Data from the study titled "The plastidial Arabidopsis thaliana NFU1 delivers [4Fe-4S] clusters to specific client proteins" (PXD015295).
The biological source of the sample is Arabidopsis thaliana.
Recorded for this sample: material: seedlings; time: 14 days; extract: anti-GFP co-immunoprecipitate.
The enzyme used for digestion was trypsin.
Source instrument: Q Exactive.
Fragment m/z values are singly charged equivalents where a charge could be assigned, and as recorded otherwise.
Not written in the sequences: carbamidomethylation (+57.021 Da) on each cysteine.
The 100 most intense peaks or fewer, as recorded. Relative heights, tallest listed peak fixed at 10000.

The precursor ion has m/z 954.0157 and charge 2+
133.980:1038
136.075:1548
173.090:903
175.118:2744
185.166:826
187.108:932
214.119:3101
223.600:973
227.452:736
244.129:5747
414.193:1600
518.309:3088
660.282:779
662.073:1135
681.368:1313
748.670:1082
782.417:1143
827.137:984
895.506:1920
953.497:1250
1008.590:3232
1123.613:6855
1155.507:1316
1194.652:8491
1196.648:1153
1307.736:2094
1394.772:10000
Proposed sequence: EAVNVSLAN[Deamidated]LLTYPFVR [99%]
Chemical formula: C88H139N21O26 | Explained intensity: 74% | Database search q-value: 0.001 | Order not fixed by the main ion series: E1-N4, P14-V16
Peak annotations: 136.075 Y immonium; 173.090 a(2); 175.118 y(1); 187.108 internal VS; 214.119 internal VN; 414.193 b(4); 518.309 y(4); 681.368 y(5); 782.417 y(6); 895.506 y(7); 1008.590 y(8); 1123.613 y(9); 1194.652 y(10); 1307.736 y(11); 1394.772 y(12)